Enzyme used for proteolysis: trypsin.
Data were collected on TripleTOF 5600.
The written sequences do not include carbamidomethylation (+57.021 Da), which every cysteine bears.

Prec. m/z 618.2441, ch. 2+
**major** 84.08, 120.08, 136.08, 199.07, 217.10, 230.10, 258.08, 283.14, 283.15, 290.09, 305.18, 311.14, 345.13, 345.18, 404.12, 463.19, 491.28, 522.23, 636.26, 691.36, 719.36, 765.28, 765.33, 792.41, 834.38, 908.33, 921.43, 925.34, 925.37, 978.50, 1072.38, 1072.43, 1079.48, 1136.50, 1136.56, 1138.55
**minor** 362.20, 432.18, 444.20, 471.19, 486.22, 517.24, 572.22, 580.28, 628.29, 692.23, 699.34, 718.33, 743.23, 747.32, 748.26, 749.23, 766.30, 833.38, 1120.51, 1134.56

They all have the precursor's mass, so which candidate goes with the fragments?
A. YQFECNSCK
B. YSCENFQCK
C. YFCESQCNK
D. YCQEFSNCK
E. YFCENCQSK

YFCENCQSK, labeled E.

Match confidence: 98%
Annotated peaks: 362.20 -> y3, 522.23 -> y4, 765.33 -> y6, 925.34 -> y7, 1072.43 -> y8, 311.14 -> b2, 345.18 -> y3-NH3, 747.32 -> y6-H2O, 908.33 -> y7-NH3, 283.14 -> a2, 404.12 -> internal CEN, 120.08 -> imm F, 136.08 -> imm Y